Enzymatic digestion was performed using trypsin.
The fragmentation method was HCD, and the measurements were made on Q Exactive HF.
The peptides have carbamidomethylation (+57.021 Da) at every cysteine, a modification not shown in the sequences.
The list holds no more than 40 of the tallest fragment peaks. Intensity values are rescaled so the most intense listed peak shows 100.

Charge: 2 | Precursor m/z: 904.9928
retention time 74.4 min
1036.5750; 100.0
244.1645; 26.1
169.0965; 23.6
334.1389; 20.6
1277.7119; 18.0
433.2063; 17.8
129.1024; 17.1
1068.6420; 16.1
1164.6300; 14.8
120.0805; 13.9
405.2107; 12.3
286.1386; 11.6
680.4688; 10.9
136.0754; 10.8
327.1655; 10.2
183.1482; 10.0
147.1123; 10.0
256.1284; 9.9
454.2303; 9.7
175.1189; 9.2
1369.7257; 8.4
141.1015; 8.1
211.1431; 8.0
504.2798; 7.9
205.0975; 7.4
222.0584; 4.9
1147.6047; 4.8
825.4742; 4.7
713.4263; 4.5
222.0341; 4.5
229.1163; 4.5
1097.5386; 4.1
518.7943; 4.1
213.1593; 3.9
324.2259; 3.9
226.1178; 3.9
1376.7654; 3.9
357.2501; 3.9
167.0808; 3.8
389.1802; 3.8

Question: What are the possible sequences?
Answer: {"FGEVVLQPPELTVQPR": "near certain"}

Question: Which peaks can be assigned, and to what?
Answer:
120.0805 → immonium F
175.1189 → y1
205.0975 → b2
213.1593 → int. VL
226.1178 → int. QP
229.1163 → int. EV
286.1386 → int. GEV
334.1389 → b3
405.2107 → a4
433.2063 → b4
518.7943 → y9 2+
713.4263 → y6
1036.5750 → y9
1147.6047 → y10-NH3
1164.6300 → y10
1277.7119 → y11
1376.7654 → y12

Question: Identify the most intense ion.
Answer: At m/z 1036.5750 the ion is y9, which denotes the last 9 residues (PPELTVQPR), charge 1+.

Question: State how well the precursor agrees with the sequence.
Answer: Error in ppm: -6.7 (calculated m/z 904.9989).

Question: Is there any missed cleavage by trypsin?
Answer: No missed cleavages.